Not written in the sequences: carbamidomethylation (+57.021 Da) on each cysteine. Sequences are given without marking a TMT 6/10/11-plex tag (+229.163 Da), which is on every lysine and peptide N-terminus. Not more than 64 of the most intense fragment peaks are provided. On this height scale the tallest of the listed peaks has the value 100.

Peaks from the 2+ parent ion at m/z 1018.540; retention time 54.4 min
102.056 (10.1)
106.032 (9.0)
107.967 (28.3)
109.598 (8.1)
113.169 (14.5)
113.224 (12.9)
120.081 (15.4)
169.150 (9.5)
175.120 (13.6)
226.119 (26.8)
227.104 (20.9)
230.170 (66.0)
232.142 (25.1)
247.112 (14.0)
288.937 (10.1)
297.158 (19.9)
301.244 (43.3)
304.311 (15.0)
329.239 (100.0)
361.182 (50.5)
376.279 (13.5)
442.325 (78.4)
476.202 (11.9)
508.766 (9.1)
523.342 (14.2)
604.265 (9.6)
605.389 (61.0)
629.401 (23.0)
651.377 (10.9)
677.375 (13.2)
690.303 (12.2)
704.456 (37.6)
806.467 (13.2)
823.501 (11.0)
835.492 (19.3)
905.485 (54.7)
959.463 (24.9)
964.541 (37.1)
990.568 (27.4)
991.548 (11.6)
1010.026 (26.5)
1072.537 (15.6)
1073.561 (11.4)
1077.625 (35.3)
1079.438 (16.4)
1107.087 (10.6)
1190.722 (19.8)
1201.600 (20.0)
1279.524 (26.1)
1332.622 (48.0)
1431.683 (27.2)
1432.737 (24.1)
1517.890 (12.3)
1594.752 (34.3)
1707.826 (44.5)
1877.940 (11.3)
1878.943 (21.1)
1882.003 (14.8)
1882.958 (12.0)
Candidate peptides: {"VLYVMELLQNQDEGR": "firm"}
Modifications: only the fixed ones; Chemical formula: C86[13C]4H147N22[15N]O28S; Theoretical neutral mass: 2035.0611 Da; Share of listed intensity explained: 60%; Cleavages seen: 13 of 14; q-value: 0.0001; Source protein: Enhancer of mRNA-decapping protein 4 (Edc4, Q3ZAV8); Protein's organism: Rattus norvegicus; Measured neutral mass: 2035.065 Da
Matched peaks:
imm E	102.056
y1	175.120
tag ion	230.170
y2	232.142
a1	301.244
b1	329.239
y3	361.182
b2	442.325
y4	476.202
y5	604.265
b3	605.389
b4	704.456
b5	835.492
y8	959.463
b6	964.541
p-NH3²⁺	1010.026
y9	1072.537
b7	1077.625
b8	1190.722
y10	1201.600
y11	1332.622
y12	1431.683
y13	1594.752
y14	1707.826

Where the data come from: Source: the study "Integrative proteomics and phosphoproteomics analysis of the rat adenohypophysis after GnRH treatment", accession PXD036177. The sample was taken from Rattus norvegicus. Sample details: material: adenohypophysis; multiplexed conditions: negative control and GnRH (gonadorelin) treated. Proteins were subjected to digestion with trypsin. The peptide ions were fragmented by HCD; the mass spectrometer was Q Exactive HF.